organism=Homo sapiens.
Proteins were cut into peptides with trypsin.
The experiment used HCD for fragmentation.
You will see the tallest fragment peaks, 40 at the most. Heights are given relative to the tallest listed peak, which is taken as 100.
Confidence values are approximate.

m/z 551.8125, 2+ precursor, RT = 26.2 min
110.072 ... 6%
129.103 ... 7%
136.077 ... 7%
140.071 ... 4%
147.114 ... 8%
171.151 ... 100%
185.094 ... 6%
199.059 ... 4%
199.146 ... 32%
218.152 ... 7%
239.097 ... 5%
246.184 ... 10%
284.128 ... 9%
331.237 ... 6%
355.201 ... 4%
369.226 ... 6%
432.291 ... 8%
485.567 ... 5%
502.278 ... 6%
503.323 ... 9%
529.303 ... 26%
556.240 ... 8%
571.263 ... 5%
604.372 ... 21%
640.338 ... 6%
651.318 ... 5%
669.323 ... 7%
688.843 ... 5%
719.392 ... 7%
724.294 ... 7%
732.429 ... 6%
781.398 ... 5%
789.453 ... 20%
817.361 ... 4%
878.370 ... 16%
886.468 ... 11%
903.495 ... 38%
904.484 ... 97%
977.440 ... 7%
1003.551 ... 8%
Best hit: VVN(deam)GQTATIAK [99%]
Mods: deamidation on N3
Elemental formula: C47H83N13O17
Mass error: +6.8 ppm
Backbone bonds with an ion: 9 of 10
Species: Homo sapiens
Observed mass: 1101.610 Da
Order taken from the database: A7-T8
Identified fragments:
129.103: y1-H2O
147.114: y1
171.151: a2
199.146: b2
218.152: y2
331.237: y3
502.278: y10++
503.323: y5
604.372: y6
732.429: y7
789.453: y8
886.468: y9-H2O
904.484: y9
1003.551: y10